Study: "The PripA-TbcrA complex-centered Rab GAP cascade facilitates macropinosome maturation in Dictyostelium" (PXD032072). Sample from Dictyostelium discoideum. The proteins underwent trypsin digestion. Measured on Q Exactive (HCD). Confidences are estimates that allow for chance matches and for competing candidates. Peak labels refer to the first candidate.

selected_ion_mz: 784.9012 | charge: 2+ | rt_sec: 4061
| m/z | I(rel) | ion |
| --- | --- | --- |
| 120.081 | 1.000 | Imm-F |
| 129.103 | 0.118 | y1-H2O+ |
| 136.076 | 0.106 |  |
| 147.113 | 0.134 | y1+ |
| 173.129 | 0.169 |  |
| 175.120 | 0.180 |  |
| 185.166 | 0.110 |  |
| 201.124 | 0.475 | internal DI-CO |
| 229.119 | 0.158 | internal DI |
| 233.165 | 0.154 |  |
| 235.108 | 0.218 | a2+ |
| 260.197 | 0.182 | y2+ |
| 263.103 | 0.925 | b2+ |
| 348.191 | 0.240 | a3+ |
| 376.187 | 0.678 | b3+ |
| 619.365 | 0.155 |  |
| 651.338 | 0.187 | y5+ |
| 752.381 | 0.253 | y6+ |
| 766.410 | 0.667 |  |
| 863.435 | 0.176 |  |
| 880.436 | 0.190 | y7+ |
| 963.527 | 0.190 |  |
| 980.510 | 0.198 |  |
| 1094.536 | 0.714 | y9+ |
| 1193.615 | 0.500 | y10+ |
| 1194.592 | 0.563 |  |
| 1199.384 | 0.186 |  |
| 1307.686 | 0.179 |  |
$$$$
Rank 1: FDIVDVQTFEDLK
Match confidence: confident
PTMs: none | Calculated mass: 1567.7770 Da | Mass error: +6.9 ppm | Matched intensity: 66% | Bond coverage: 8 of 12 | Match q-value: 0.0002 | Source protein: VWFA domain-containing protein (DDB_G0289397, Q54HK5) | Location: 373-385 | Taxon: Dictyostelium discoideum | Measured neutral mass: 1567.788 Da | Order taken from the database: F1-D2, D5-V6, F9-D11